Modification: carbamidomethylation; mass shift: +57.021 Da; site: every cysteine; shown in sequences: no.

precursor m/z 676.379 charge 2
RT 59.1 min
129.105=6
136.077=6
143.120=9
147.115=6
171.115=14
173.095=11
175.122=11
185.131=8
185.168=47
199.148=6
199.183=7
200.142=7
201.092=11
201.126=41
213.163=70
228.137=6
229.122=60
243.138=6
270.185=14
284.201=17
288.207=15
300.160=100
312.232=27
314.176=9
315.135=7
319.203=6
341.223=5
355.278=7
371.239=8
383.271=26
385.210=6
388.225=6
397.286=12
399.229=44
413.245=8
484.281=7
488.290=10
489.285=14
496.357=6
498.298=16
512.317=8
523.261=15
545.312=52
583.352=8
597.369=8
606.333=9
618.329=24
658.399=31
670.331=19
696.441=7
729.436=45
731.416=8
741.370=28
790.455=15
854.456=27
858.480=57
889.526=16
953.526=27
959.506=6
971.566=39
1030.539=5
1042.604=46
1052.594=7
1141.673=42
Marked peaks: y1-H2O (129.11), y1 (147.12), y2-H2O (200.14), a2 (201.13), b2 (229.12), int. AVV (270.19), int. LAV (284.20), b3 (300.16), int. VVL (312.23), y3 (319.20), int. LAVV (383.27), b4 (399.23), b5 (498.30), y5 (523.26), y6-CH4SO (606.33), y6 (670.33), y7 (741.37), y8-CH4SO (790.46), y8 (854.46), y9-CH4SO (889.53), y9 (953.53), y10 (1052.59)
Ranked matches:
- DLAVVLAFGM[Oxidation]TAK (high, 99%)
Molecular formula: C61H102N14O18S; Monoisotopic mass: 1350.7217 Da; Backbone bonds with an ion: 9 of 12; Observed mass: 1350.743 Da; Residues whose order the peaks leave open: D1-L2, G9-M10, T11-A12

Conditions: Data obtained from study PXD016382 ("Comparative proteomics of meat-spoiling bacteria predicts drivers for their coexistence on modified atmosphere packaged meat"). Recorded for this sample: material: bacterial cells; medium: meat simulation medium; time: exponential growth phase. The sample was digested using trypsin. The fragmentation method was HCD, and the measurements were made on Q Exactive HF-X.